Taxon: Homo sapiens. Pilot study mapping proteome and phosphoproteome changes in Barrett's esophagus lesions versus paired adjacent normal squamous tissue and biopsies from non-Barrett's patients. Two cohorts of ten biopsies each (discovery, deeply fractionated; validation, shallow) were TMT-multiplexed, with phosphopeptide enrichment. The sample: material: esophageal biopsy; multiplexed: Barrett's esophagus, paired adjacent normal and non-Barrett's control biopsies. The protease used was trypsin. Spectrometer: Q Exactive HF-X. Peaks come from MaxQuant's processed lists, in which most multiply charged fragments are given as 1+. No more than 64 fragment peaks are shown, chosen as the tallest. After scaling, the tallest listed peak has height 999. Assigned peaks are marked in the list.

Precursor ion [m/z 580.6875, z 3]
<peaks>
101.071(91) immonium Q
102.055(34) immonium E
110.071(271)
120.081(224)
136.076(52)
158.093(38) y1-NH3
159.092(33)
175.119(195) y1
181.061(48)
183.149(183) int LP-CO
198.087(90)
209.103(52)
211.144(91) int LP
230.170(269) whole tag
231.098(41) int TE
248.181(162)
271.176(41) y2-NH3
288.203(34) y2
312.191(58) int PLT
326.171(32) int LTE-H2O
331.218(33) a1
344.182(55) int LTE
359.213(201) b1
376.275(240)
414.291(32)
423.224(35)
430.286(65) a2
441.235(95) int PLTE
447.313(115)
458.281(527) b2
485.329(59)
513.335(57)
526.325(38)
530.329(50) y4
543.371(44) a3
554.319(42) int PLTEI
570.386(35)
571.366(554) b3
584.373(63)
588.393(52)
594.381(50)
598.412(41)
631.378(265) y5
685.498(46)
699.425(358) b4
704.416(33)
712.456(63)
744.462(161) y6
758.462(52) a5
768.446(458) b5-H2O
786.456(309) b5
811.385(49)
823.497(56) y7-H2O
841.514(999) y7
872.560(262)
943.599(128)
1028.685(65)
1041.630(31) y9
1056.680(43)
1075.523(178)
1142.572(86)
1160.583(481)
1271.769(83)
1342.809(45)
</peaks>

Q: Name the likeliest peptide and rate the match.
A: [+229.1629]-EVLQSLPLTEIIR (99%)

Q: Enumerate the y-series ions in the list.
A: y1, y2, y4, y5, y6, y7 and y9.

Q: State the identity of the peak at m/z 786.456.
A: At m/z 786.456: b5, corresponding to the first 5 residues (EVLQS), charge 1+.